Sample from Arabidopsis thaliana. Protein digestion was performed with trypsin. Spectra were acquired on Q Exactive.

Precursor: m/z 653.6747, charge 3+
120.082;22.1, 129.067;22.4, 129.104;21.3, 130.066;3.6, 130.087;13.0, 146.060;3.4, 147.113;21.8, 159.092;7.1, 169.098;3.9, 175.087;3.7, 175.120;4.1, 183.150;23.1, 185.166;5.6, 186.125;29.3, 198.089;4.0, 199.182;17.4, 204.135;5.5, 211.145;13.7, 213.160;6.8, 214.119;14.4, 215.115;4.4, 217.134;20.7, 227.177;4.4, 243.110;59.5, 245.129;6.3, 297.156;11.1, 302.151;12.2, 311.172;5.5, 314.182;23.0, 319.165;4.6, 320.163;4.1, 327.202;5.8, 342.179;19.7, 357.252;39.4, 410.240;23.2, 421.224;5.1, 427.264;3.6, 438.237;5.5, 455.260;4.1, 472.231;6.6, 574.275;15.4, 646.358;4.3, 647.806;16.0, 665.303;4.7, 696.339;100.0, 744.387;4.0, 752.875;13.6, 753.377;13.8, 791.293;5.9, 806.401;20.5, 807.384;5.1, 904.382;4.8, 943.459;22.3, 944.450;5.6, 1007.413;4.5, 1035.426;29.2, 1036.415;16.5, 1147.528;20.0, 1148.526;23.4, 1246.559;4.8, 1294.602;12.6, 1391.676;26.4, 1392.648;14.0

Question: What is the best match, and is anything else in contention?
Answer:
#1 GANVLLPFGFHC(cam)TGMPIK [0.99]

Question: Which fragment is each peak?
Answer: 120.082 F immonium; 129.067 b2+; 129.104 y1-H2O+; 130.087 y1-NH3+; 147.113 y1+; 183.150 internal-LP-CO; 185.166 internal-VL-CO; 186.125 internal-NV-CO; 199.182 internal-LL-CO; 211.145 internal-LP; 213.160 internal-VL; 214.119 internal-NV; 215.115 a3+; 217.134 internal-PF-CO; 227.177 internal-LL; 243.110 b3+; 245.129 internal-PF; 302.151 internal-PFG; 314.182 a4+; 327.202 internal-NVL; 342.179 b4+; 357.252 y3+; 438.237 b5-NH3+; 455.260 b5+; 472.231 y8++; 574.275 y10++; 646.358 y6+; 647.806 y11++; 696.339 y12++; 752.875 y13++; 753.377 y13++ 13C; 806.401 y7+; 943.459 y8+; 1147.528 y10+; 1148.526 y10+ 13C; 1294.602 y11+; 1391.676 y12+

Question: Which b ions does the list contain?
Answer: b2, b3, b4 and b5.

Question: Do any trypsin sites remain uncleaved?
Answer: Zero missed sites.

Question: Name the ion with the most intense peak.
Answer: Identity of m/z 696.339: y12++ - the last 12 residues (PFGFHCTGMPIK), charge 2+.

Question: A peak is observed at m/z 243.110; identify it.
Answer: For m/z 243.110, the assignment is b3+: the first 3 residues (GAN), charge 1+.